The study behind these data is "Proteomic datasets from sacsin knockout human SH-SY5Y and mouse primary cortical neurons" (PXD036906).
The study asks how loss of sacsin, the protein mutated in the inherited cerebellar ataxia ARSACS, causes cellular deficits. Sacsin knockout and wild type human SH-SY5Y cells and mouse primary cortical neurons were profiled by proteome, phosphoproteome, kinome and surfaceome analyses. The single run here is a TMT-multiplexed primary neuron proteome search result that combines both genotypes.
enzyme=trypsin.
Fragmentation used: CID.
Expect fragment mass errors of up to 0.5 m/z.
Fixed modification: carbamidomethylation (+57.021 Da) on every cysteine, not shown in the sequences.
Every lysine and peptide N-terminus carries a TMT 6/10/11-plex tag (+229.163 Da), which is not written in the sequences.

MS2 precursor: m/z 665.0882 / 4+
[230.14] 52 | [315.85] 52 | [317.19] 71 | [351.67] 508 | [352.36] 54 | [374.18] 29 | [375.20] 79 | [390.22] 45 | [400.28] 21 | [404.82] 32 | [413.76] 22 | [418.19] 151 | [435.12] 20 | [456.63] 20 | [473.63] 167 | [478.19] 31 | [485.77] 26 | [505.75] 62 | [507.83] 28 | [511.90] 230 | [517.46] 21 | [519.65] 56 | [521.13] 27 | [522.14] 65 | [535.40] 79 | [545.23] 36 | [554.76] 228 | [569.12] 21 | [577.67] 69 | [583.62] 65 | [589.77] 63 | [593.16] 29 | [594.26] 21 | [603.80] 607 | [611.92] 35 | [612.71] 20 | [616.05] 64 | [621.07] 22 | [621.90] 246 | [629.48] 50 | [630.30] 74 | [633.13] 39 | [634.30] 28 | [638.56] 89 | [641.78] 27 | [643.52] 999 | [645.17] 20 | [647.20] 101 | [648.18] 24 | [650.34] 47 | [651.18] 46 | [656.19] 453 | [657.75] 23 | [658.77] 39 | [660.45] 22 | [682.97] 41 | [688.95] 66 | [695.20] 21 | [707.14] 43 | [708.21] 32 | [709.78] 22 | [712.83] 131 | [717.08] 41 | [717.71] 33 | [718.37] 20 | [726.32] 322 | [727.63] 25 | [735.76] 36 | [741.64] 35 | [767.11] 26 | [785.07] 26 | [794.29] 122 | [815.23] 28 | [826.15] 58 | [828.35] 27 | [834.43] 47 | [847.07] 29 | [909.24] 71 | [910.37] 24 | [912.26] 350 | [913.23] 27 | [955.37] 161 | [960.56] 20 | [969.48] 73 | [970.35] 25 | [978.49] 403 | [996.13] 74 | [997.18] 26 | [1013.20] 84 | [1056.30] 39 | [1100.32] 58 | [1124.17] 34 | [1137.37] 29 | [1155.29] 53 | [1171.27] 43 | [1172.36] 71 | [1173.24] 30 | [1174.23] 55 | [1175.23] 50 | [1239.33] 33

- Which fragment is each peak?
  794.29: y7 | 726.32: y13++ | 978.49: y18++ | 351.67: b2++ | 603.80: b7++ | 511.90: b10+++ | 554.76: b11+++ | 712.83: b16+++ | 418.19: y3-NH3

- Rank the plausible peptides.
  KDPNGVHPDDQSDSNASFLR (prob. 99%)